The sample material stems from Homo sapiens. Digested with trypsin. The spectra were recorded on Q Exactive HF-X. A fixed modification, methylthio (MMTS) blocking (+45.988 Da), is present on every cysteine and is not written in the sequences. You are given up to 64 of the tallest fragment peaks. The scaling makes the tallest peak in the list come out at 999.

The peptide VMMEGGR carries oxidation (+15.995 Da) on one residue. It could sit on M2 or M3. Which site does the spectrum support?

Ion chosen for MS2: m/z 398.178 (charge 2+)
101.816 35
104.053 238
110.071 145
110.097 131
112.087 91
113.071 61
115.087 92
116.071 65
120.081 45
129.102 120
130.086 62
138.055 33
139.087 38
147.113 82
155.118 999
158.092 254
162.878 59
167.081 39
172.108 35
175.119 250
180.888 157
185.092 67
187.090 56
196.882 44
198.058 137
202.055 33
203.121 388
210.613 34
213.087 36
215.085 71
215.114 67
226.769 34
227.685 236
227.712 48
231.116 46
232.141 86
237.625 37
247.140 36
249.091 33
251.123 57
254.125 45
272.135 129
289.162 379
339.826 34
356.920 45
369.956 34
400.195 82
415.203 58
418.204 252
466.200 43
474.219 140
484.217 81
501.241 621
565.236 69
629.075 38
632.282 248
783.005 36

M3 bears the modification, and the peptide is VMM[Oxidation]EGGR. There is a fit between b2 at 231.116 and y5 at 565.236 and M3, and none between b2 at 231.116 and y5 at 565.236 and M2.

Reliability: confident
Fragment annotation: 104.05 immonium M, 112.09 immonium R-17, 158.09 y1-17, 175.12 y1, 203.12 a2, 215.11 y2-17, 231.12 b2, 232.14 y2, 272.14 y3-17, 289.16 y3, 400.20 y4-18, 418.20 y4, 501.24 y5-64, 565.24 y5, 632.28 y6-64